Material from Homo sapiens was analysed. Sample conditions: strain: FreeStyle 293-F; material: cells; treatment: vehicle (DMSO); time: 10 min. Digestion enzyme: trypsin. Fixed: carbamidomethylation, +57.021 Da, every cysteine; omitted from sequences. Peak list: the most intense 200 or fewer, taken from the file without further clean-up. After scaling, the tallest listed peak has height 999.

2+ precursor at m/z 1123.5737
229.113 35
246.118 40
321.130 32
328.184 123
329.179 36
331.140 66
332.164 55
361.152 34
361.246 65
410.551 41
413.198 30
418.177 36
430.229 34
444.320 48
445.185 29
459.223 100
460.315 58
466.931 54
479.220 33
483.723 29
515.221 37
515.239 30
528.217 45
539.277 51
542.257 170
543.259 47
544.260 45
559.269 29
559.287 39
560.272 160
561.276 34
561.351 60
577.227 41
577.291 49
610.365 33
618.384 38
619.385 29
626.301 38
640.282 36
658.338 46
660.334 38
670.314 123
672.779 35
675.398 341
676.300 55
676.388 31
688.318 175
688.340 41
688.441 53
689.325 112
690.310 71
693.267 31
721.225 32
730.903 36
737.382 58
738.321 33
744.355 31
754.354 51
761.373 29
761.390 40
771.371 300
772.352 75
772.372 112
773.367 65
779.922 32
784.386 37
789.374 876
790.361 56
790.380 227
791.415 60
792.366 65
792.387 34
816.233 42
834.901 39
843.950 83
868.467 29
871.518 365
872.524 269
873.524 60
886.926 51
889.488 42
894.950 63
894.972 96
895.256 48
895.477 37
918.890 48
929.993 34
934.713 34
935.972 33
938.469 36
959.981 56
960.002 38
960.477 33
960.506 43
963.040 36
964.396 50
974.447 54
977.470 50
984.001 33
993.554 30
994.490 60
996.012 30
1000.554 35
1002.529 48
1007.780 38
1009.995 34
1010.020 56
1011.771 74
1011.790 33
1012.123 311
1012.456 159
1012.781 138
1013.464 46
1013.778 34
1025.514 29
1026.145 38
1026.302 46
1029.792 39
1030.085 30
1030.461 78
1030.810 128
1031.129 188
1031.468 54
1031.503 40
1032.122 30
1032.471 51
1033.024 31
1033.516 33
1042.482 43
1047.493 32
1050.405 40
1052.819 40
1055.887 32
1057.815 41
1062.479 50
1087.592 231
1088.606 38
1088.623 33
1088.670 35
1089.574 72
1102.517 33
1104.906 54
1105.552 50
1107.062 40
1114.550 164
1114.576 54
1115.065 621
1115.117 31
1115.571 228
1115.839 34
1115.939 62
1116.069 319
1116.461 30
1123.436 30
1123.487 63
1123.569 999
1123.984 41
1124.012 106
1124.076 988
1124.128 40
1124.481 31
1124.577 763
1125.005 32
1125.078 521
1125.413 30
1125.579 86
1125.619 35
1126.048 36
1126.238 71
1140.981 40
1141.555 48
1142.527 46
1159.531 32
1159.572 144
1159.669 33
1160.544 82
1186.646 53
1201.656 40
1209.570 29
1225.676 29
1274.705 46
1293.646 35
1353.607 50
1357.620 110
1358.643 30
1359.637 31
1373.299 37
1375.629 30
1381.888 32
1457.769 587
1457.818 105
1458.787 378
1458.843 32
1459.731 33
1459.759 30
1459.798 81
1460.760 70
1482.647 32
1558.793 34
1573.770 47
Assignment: DIVMTQTP(ox)ASVSEPVGGTVTIK [95%]
Mods: oxidation on P8 | Molecular formula: C96H164N24O35S | Explained intensity: 56% | Measured neutral mass: 2245.133 Da | Termini: one end was not made by the enzyme | Order not shown by the fragments: D1-I2, P8-S10, P14-V15, T20-K22
Annotation:
361.246  y3
460.315  y4
561.351  y5
618.384  y6
675.398  y7
871.518  y9
1000.554  y10
1087.592  y11
1186.646  y12
1457.769  y15
1558.793  y16
779.922  y16 2+
843.950  y17 2+
960.002  y19 2+
229.113  b2
328.184  b3
459.223  b4
560.272  b5
688.340  b6
789.374  b7
1159.572  b11
1375.629  b13
542.257  b5-H2O
670.314  b6-H2O
771.371  b7-H2O
772.352  b7-NH3
1042.482  b10-H2O
1141.555  b11-H2O
1142.527  b11-NH3
1357.620  b13-H2O
660.334  a6
1114.576  precursor-H2O 2+
1115.065  precursor-NH3 2+
1123.569  precursor 2+
332.164  internal VMT
361.152  internal MTQ
413.198  internal VSEP
543.259  b5-H2O isotope
561.276  b5 isotope
619.385  y6 isotope
772.372  b7-H2O isotope
790.380  b7 isotope
872.524  y9 isotope
873.524  y9 2nd isotope
960.506  y19 2+ isotope
1115.571  precursor-NH3 2+ isotope
1116.069  precursor-NH3 2+ 2nd isotope
1124.076  precursor 2+ isotope
1124.577  precursor 2+ 2nd isotope
1125.078  precursor 2+ 3rd isotope